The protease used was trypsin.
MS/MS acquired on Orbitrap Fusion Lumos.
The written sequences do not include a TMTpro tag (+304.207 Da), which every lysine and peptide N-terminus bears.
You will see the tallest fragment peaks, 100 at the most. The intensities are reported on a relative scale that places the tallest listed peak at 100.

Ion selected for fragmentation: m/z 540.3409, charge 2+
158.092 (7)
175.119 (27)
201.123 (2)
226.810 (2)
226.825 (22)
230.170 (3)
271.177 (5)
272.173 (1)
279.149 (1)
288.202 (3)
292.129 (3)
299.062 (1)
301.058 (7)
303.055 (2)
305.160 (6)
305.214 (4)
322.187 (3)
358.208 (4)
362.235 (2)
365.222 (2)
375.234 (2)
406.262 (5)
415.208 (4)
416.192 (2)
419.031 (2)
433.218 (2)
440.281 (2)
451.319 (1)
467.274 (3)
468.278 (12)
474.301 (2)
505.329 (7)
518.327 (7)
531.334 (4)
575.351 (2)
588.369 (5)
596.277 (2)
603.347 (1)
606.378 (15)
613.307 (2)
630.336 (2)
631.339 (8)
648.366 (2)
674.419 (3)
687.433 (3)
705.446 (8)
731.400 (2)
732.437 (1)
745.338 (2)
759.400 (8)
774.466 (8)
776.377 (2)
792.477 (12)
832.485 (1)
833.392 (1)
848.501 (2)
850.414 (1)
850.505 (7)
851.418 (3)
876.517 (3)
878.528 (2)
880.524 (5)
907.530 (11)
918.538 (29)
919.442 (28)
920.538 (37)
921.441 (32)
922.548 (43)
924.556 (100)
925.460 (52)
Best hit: TVTVSLR
Match probability: 0.99
Modified residues: only the fixed ones | Calculated monoisotopic mass: 1078.6671 Da | Precursor error: +0.1 ppm | Measured neutral mass: 1078.667 Da | Stretches of unproven order: none
Fragment matches: y1-NH3 at 158.092; y1 at 175.119; y2-NH3 at 271.177; y2 at 288.202; cleaved tag at 305.214; y3-NH3 at 358.208; y3 at 375.234; b1 at 406.262; y4 at 474.301; b2 at 505.329; precursor-H2O(2+) at 531.334; y5 at 575.351; b3-H2O at 588.369; b3 at 606.378; y6 at 674.419; b4-H2O at 687.433; b4 at 705.446; b5-H2O at 774.466; b5 at 792.477